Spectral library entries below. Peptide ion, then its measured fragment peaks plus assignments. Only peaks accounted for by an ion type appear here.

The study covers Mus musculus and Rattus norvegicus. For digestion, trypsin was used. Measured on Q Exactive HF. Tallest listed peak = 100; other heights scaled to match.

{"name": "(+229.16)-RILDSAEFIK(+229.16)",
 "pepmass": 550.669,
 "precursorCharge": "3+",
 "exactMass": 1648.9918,
 "mz_values": [120.0803,193.6381,230.1689,364.2343,376.2732,443.2674,482.3265,489.3571,507.7912,581.3223,636.4250,710.4362,727.4641,765.4673,923.5414],
 "intensity_values": [59,8,97,55,100,6,9,32,34,25,36,21,19,5,18],
 "annotation": ["F immonium","b(1)++","cleaved tag","b(4)++","y(1)","b(6)++","b(2)-NH3","y(2)","b(7)++","b(8)++","y(3)","b(4)-NH3","b(4)","y(4)","y(6)"]}
ID confidence: secure

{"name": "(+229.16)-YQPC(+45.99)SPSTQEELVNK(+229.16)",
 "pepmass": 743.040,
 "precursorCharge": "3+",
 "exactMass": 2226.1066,
 "mz_values": [136.0748,157.0962,167.0806,185.0912,212.1016,230.1122,230.1686,241.0804,258.1065,259.0909,365.2357,376.2732,387.1483,393.2306,473.2885,490.3156,493.2942,521.2895,543.2356,589.3835,702.4671,739.3448,767.3375,826.3719,831.5086,836.3567,837.3624,854.3698,960.5461,1038.4512,1121.4863,1139.5038,1267.5554],
 "intensity_values": [11,10,4,5,3,9,100,10,11,8,14,26,4,36,11,80,12,60,3,51,21,3,23,10,10,3,3,56,5,12,4,9,5],
 "annotation": ["Y immonium","int(SP-CO)","int(SP-H2O)","int(SP)","int(TQ-H2O)","int(TQ)","cleaved tag","int(EE-H2O)","int(QE)","int(EE)","a(1)","y(1)","int(QEE)","b(1)","y(2)-NH3","y(2)","a(2)","b(2)","int(PSTQE)","y(3)","y(4)","a(4)","b(4)","a(5)","y(5)","b(5)-H2O","b(5)-H2O M+1","b(5)","y(6)","b(7)","b(8)-H2O","b(8)","b(9)"]}
ID confidence: secure

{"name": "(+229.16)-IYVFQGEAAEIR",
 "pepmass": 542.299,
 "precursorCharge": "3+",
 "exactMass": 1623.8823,
 "mz_values": [115.0862,120.0803,136.0750,143.0807,158.0913,159.0757,169.0598,173.0912,175.1181,187.0704,201.0858,230.1687,258.1070,271.1745,272.1220,276.1327,288.2013,315.2574,343.2520,417.2426,428.2169,478.3195,488.2799,506.3148,559.3167,577.3891,605.3828,688.3588,724.4543,745.3798,752.4501,856.4103,873.4385],
 "intensity_values": [5,100,10,5,9,5,4,3,19,11,7,65,6,5,3,5,25,24,50,5,3,10,13,63,25,12,70,6,4,44,22,10,7],
 "annotation": ["int(AA-CO)","F immonium","Y immonium","int(AA)","y(1)-NH3","int(GE-CO)","int(GE-H2O)","int(EA-CO)","y(1)","int(GE)","int(EA)","cleaved tag","int(GEA)","y(2)-NH3","int(EAA)","int(FQ)","y(2)","a(1)","b(1)","y(3)","y(8)-H2O++","a(2)","y(4)","b(2)","y(5)","a(3)","b(3)","y(6)","a(4)","y(7)","b(4)","y(8)-NH3","y(8)"]}
ID confidence: secure

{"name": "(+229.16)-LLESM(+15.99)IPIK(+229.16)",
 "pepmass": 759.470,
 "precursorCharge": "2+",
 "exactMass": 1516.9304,
 "mz_values": [230.1688,312.1528,315.2574,330.1631,343.2521,376.2731,428.3412,456.3353,489.3596,557.3837,585.3773,586.4100,644.4138,672.4095,699.4937,727.4695,755.4445,819.4448,868.5300,869.5569,932.5241,933.5554,1111.6925],
 "intensity_values": [56,1,11,1,21,15,2,10,3,2,15,23,4,6,3,100,4,5,10,4,4,2,2],
 "annotation": ["cleaved tag","int(LES-H2O)","a(1)","int(LES)","b(1)","y(1)","a(2)","b(2)","y(2)","a(3)","b(3)","y(3)","a(4)","b(4)","y(4)","prec-CH4SO++","b(5)-CH4SO","b(5)","b(6)-CH4SO","y(6)-CH4SO","b(6)","y(6)","y(8)-CH4SO"]}
ID confidence: secure